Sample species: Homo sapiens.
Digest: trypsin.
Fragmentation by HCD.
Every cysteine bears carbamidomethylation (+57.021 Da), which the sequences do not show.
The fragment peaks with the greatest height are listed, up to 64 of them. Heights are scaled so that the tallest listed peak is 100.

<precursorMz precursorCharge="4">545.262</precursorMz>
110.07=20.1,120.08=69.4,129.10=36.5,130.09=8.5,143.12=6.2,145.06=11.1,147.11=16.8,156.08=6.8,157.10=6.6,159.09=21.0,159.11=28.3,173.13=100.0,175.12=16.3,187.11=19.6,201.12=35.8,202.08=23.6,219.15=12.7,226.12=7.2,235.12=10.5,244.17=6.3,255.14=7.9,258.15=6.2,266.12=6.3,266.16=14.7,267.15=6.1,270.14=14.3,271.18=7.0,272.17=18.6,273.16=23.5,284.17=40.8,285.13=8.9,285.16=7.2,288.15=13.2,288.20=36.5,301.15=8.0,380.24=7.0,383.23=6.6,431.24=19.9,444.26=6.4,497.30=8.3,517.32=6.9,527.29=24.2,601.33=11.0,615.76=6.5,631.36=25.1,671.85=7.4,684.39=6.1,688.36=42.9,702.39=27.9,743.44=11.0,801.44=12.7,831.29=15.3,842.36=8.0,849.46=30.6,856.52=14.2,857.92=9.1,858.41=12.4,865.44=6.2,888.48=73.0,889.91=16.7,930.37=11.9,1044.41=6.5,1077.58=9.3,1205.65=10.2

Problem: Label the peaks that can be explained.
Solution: 120.08 F immonium, 284.17 y2+, 129.10 y1-H2O+, 849.46 y7+, 159.11 a2+, 702.39 y6+, 631.36 y5+, 527.29 y4-NH3+, 202.08 SGG internal, 273.16 a4+, 110.07 H immonium, 431.24 y3+, 187.11 b2+, 147.11 y1+, 889.91 y15++, 266.16 y2-H2O+, 1205.65 y10+, 1077.58 y9+, 857.92 y15-CH4SO++, 130.09 y1-NH3+, 301.15 b4+, 671.85 y11++, 226.12 b3-H2O+, 615.76 b12++, 684.39 y6-H2O+

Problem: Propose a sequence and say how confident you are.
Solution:
* VSGGVDM(+15.99)SSHQEVFASLFHK [very strong, 99%]

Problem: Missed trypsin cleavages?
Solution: None present.

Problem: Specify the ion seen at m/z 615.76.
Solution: m/z 615.76 is identified as b12++, representing the first 12 residues (VSGGVDMSSHQE), charge 2+.

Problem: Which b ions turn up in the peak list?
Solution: b2, b4 and b12.

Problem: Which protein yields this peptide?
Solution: Inverted formin-2 (INF2, Q27J81), residues 262 to 281.